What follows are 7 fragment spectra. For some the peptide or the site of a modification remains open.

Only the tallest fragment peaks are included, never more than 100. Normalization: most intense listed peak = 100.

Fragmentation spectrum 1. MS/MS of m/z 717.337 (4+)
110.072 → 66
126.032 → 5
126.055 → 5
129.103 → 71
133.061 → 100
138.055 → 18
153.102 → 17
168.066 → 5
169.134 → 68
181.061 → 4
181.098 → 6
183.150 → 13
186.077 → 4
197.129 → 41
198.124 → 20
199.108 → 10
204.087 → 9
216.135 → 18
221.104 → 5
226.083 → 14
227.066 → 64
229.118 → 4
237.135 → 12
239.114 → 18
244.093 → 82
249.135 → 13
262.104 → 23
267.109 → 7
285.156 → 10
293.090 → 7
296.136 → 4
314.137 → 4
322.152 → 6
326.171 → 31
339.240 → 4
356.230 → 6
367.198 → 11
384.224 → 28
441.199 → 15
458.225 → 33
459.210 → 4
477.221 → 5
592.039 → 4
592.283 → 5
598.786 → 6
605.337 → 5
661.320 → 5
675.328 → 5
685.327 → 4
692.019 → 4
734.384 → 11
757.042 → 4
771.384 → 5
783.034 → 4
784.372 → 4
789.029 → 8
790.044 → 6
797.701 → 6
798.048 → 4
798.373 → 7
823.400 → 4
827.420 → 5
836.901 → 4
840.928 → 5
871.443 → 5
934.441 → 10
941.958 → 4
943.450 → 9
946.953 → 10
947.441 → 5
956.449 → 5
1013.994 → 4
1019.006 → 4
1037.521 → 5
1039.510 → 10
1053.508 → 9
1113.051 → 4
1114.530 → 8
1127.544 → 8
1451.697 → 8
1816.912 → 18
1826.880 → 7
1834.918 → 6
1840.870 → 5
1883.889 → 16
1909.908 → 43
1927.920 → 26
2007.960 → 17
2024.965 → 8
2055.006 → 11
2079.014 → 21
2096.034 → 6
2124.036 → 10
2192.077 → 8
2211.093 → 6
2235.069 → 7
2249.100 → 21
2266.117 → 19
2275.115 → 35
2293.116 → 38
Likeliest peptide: KSS(ph)VPIKEHEHQDTVHHTHTPVEN - 85% / something else - 15%
Cleavages seen: 6 of 23
Annotated peaks:
133.061 y1
262.104 y2
458.225 y4
934.441 y8
216.135 b2
798.373 b13++
244.093 y2-H2O
441.199 y4-NH3
459.210 y8-NH3++
198.124 b2-H2O
199.108 b2-NH3
285.156 b3-H3PO4
384.224 b4-H3PO4
1834.918 b16-H3PO4
326.171 PVE internal
339.240 PIK internal
477.221 HTHT internal
605.337 PIKEH internal
734.384 PIKEHE internal
110.072 immonium H

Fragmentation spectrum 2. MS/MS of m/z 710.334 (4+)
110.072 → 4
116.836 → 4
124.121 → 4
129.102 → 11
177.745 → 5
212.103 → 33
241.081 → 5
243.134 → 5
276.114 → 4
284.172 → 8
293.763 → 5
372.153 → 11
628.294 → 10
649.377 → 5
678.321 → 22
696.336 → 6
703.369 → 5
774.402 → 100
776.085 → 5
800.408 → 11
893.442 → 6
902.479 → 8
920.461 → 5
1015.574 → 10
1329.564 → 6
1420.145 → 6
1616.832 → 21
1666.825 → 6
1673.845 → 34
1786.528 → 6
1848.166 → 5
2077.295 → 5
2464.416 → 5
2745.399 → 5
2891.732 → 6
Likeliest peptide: SS(ph)SQPNLLEEGPNDFQLKPGAQHHK - 30% / S(ph)SSQPNLLEEGPNDFQLKPGAQHHK - 30% / SSS(ph)QPNLLEEGPNDFQLKPGAQHHK - 25%
The site of the modification is ambiguous.
Annotated peaks for the first candidate:
284.172 y2
774.402 y7
902.479 y8
1015.574 y9
703.369 y12++
1616.832 y14
1673.845 y15
129.102 y1-H2O
800.408 y14-NH3++
893.442 y16-NH3++
372.153 b4-H3PO4
696.336 b7-H3PO4
212.103 PN internal
243.134 LE internal
628.294 PGAQHH internal
110.072 immonium H

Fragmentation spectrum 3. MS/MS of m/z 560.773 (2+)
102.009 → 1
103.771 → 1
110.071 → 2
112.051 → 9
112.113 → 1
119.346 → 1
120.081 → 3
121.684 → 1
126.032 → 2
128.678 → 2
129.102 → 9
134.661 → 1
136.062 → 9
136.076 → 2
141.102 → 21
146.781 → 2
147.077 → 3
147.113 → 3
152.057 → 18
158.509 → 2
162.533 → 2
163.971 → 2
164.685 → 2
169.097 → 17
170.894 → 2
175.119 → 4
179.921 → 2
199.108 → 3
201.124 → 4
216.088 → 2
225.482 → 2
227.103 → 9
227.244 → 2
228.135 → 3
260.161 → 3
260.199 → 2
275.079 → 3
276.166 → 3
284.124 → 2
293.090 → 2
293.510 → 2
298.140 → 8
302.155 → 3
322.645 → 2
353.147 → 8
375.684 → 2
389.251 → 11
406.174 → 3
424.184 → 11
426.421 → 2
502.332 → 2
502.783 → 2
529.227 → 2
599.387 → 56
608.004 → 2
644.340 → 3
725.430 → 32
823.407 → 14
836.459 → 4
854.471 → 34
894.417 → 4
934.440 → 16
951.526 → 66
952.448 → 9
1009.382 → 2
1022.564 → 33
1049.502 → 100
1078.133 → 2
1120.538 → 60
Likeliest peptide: none found

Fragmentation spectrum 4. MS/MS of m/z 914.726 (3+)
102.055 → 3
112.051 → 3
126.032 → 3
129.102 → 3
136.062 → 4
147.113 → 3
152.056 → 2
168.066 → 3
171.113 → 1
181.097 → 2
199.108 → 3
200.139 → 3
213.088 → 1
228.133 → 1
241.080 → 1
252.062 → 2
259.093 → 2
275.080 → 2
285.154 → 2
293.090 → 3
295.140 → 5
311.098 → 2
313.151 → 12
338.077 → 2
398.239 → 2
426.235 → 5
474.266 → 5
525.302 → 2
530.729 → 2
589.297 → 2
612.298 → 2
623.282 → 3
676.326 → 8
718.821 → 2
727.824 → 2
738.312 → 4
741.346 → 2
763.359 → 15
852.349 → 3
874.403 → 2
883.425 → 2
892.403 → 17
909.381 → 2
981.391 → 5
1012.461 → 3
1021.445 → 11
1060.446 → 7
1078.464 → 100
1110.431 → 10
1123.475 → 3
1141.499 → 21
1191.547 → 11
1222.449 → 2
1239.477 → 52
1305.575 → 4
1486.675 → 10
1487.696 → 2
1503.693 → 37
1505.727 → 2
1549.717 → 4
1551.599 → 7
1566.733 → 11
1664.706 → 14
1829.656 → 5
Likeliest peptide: KIS(ph)DVDNEEEPTNIGEESSDNNVK - 99%
Cleavages seen: 15 of 23
Annotated peaks:
147.113 y1
474.266 y4
589.297 y5
676.326 y6
763.359 y7
892.403 y8
1021.445 y9
1078.464 y10
1191.547 y11
1503.693 y14
1060.446 y19++
623.282 b5
738.312 b6
852.349 b7
981.391 b8
1110.431 b9
1239.477 b10
1664.706 b14
129.102 y1-H2O
530.729 y10-H2O++
1486.675 y14-NH3
426.235 b4-H3PO4
525.302 b5-H3PO4
1012.461 b9-H3PO4
1141.499 b10-H3PO4
1222.449 b10-NH3
1566.733 b14-H3PO4
171.113 IG internal
181.097 PT-H2O internal
199.108 PT internal
200.139 NI-CO internal
228.133 NI internal
241.080 EE-H2O internal
259.093 EE internal
285.154 NIG internal
295.140 PTN-H2O internal
313.151 PTN internal
612.298 PTNIGE internal
102.055 immonium E

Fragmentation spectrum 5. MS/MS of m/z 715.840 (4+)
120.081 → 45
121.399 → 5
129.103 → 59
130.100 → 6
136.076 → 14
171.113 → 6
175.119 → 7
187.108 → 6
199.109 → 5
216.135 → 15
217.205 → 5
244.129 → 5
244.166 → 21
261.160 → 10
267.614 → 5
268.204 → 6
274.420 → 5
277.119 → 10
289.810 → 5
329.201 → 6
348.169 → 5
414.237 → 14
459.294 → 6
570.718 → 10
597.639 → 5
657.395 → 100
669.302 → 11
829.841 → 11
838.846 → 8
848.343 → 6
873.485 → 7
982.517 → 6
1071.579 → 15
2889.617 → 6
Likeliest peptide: KDS(ph)KDDDQQLFEFLNSNVPTSKPK - 90%
Cleavages seen: 7 of 23
Annotated peaks:
244.166 y2
459.294 y4
657.395 y6
329.201 y6++
1071.579 y10
244.129 b2
570.718 b9++
838.846 b13++
129.103 y1-H2O
829.841 b13-H2O++
216.135 a2
171.113 PT-CO internal
199.109 PT internal
261.160 LF internal
277.119 FE internal
414.237 PTSK internal
120.081 immonium F

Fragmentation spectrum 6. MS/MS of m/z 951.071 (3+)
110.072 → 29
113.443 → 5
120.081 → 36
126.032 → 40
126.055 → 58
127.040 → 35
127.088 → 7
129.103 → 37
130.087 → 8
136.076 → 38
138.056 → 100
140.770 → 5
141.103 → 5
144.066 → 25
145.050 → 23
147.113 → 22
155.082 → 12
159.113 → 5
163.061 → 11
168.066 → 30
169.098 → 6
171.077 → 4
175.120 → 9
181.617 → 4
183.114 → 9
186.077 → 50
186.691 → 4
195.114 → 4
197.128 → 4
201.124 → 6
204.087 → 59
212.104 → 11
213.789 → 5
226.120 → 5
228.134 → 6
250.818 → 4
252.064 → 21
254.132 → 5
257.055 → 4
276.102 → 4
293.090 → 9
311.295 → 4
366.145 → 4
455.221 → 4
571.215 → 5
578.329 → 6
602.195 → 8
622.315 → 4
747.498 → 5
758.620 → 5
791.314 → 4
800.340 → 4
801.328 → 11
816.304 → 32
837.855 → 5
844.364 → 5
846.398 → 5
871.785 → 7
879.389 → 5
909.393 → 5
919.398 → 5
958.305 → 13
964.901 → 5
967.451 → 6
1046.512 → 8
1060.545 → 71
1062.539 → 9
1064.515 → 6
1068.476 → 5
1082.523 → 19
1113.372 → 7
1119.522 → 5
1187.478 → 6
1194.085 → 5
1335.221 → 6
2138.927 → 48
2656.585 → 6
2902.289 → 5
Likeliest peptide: none found

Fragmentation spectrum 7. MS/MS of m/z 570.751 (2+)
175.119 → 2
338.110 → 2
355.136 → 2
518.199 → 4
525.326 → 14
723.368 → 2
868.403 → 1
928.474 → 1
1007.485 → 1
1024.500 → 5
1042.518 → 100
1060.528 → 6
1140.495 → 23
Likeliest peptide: GGGGGYS(ph)PPRR - 90%
Cleavages seen: 2 of 10
Annotated peaks:
175.119 y1
525.326 y4
928.474 y9-H3PO4
518.199 b7-H3PO4
868.403 b10-H3PO4
1140.495 p

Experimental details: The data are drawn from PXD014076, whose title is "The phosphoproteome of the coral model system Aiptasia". organism=Exaiptasia diaphana. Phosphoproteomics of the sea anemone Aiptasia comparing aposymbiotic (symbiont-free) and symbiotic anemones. Digested with trypsin. Where isotope peaks gave a fragment's charge, it was converted to its singly charged m/z.